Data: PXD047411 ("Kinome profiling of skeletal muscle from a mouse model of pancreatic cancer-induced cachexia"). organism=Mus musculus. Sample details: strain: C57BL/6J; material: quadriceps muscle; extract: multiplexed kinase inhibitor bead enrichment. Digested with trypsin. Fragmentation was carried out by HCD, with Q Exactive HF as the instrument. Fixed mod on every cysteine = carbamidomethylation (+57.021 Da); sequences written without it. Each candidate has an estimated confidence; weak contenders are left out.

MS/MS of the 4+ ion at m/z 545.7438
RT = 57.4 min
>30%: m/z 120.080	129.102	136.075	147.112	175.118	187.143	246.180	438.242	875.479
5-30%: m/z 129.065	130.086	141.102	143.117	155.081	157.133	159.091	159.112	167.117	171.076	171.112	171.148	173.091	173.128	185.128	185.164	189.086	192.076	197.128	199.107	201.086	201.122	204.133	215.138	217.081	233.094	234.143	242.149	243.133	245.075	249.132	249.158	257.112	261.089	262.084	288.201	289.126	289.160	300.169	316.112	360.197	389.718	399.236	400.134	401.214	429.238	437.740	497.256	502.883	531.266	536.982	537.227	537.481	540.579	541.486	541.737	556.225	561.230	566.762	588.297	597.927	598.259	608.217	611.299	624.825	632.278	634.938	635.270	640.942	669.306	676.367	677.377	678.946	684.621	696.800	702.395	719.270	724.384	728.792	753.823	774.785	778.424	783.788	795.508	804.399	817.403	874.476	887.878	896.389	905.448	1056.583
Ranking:
#1 KMEGDLNEMEIQLNHANR and a potassium ion in place of a proton (+37.956 Da), position not fixed by the fragments | 90%
Observed mass: 2178.946 Da
Labelled peaks:
| m/z | ion |
|---|---|
| 175.12 | y(1) |
| 289.16 | y(2) |
| 360.20 | y(3) |
| 497.26 | y(4) |
| 249.13 | y(4) 2+ |
| 611.30 | y(5) |
| 724.38 | y(6) |
| 566.76 | y(9) 2+ |
| 632.28 | y(10) 2+ |
| 696.80 | y(11) 2+ |
| 753.82 | y(12) 2+ |
| 502.88 | y(12) 3+ |
| 540.58 | y(13) 3+ |
| 896.39 | y(15) 2+ |
| 597.93 | y(15) 3+ |
| 640.94 | y(16) 3+ |
| 684.62 | y(17) 3+ |
| 561.23 | b(5) |
| 608.22 | b(10) 2+ |
| 728.79 | b(12) 2+ |
| 887.88 | y(15)-NH3 2+ |
| 541.49 | prec-NH3 4+ |
| 541.74 | prec-NH3 4+ isotope |
| 598.26 | y(15) 3+ isotope |